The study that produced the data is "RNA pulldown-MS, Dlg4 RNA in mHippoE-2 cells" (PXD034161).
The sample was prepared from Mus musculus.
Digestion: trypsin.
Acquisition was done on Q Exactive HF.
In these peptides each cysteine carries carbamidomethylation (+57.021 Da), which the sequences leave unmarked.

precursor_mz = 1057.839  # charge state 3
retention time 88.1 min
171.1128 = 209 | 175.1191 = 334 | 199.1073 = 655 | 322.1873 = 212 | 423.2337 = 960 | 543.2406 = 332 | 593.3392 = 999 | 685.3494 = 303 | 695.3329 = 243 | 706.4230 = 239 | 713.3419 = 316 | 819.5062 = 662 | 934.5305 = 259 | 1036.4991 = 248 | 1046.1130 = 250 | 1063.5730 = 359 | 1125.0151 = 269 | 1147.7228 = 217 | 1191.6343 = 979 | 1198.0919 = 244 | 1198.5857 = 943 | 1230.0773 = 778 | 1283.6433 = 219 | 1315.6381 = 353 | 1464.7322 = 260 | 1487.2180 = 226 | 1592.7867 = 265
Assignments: y1 +R 175.12, y2 +F 322.19, y3 +T 423.23, y5 +GL 593.34, y6 +L 706.42, y7 +L 819.51, y8 +D 934.53, y9 +E 1063.57, y10 +Q 1191.63, y12 +CI 1464.73, y13 +Q 1592.79, y19^2 1125.02, y21^2 +PL 1230.08, y26^2 1487.22, b2 +TP 199.11, b5 +SQE 543.24, b7 +GL 713.34, y21-CH4SO^2 1198.09, b7-H2O 695.33, a2 171.11, a7 685.35, precursor-CH4SO^3 1036.50
Hits:
#1 TPSQEGLPLEHM(ox)AGDQCIQEDLLGLTFR, 99%
Intensity explained: 83%; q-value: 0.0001; Protein: tRNA (uracil-5-)-methyltransferase homolog A (Trmt2a, Q8BNV1); Position in protein: 366-393; Order not fixed by the main ion series: T1-P2, S3-E5, G6-L7, P8-L9, E10-D15, C17-I18, G24-L25